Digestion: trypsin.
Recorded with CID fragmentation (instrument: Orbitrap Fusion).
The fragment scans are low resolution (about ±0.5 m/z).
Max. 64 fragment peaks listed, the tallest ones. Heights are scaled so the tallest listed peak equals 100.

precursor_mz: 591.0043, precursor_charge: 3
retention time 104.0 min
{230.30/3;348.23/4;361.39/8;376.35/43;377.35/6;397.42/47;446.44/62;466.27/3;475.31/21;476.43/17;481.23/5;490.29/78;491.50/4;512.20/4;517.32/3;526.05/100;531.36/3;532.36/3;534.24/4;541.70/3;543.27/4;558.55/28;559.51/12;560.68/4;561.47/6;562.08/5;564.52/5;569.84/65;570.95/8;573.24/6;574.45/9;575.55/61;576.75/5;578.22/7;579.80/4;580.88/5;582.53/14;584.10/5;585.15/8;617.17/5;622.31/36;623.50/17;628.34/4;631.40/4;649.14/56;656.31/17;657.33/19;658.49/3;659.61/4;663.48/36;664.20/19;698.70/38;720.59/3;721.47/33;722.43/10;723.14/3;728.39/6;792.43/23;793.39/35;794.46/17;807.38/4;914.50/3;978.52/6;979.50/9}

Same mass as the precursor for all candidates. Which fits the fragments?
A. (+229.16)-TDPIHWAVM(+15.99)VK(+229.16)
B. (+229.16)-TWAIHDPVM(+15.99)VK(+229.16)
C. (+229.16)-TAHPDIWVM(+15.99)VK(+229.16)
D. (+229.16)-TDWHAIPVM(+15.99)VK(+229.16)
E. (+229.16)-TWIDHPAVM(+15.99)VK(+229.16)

The answer is (+229.16)-TDPIHWAVM(+15.99)VK(+229.16), option A.

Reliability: 99%
Annotated peaks:
b7++: 526.05
b8++: 575.55
b9++: 649.14
b5++: 397.42
y1: 376.35
b10++: 698.70
y3: 622.31
y9++: 663.48
b5: 793.39
y4: 721.47
y7++: 558.55
y5: 792.43
y2: 475.31
b4: 656.31
b5 isotope: 794.46
y3 isotope: 623.50
y4 isotope: 722.43
b6: 979.50
y6: 978.52
y1 isotope: 377.35
b3: 543.27
a4: 628.34